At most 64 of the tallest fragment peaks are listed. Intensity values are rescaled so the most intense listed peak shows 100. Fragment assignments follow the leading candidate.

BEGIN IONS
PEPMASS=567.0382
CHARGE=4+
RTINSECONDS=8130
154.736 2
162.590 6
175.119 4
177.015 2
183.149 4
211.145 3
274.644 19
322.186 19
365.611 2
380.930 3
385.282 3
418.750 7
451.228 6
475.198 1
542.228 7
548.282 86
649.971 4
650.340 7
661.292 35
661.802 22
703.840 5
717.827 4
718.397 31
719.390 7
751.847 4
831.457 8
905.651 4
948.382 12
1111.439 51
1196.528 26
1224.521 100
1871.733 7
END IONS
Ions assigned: 175.119: y1 +R | 322.186: y2 +F | 451.228: y3 +E | 548.282: y4 +P | 274.644: y4²⁺ | 948.382: b8 | 1111.439: b9 +Y | 1224.521: b10 +L | 661.292: b11²⁺ +P | 717.827: b12²⁺ +I | 1196.528: a10 | 183.149: internal-LP-CO | 211.145: internal-LP
Peptide call: DDHSLNHEYLPILGLPEFR 99%
Mods: none | Error: +0.5 ppm | Explained intensity: 74% | Cleavages seen: 9 of 18

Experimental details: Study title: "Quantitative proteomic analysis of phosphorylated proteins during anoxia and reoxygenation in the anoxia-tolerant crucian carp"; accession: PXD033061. This sample is of Carassius carassius origin. The sample: material: brain; extract: phosphopeptides (TiO2 enrichment). The digest was prepared with trypsin. Run on Q Exactive.